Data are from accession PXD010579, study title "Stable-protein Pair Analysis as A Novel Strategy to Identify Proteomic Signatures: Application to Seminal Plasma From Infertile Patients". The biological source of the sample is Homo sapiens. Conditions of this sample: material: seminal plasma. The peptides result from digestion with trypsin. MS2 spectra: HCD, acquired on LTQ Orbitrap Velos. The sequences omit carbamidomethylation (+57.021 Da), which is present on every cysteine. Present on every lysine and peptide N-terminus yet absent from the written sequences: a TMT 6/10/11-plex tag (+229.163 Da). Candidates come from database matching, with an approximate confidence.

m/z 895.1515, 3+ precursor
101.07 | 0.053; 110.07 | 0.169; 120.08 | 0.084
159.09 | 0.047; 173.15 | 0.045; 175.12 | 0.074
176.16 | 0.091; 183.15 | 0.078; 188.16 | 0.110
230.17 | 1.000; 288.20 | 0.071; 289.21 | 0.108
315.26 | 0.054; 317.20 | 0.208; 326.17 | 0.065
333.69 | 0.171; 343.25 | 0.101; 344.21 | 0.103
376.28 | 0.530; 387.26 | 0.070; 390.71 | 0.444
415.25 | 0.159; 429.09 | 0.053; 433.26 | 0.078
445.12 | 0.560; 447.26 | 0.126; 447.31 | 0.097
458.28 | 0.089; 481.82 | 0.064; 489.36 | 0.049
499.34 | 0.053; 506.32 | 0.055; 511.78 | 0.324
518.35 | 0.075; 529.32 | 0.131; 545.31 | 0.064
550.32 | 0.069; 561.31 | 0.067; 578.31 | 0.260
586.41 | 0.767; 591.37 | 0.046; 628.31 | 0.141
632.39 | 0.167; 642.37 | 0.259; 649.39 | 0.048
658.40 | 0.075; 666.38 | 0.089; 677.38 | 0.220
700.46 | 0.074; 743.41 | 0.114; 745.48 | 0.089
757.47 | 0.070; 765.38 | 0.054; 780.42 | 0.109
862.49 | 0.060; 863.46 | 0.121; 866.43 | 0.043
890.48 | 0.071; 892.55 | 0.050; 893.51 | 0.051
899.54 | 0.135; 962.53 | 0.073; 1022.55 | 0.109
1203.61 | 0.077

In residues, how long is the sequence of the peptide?
Length: 20 residues.

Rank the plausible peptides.
LGEHNIEVLEGNEQFINAAK - confident

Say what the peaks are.
376.28 is y1; 447.31 is y2; 518.35 is y3; 632.39 is y4; 745.48 is y5; 892.55 is y6; 343.25 is b1; 529.32 is b3; 666.38 is b4; 333.69 is b4^2; 780.42 is b5; 390.71 is b5^2; 893.51 is b6; 447.26 is b6^2; 1022.55 is b7; 511.78 is b7^2; 561.31 is b8^2; 315.26 is a1; 101.07 is imm. Q; 110.07 is imm. H; 120.08 is imm. F; 230.17 is tag ion

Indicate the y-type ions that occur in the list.
y1, y2, y3, y4, y5 and y6.

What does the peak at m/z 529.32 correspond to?
m/z: 529.32 | Ion: b3 | Description: the first 3 residues (LGE), charge 1+

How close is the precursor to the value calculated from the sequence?
theoretical_mz=895.1534; error=-2.1 ppm.

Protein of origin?
Serine protease 1 (PRSS1, P07477), residues 73 to 92 (not unique: other genes encoding it, 2).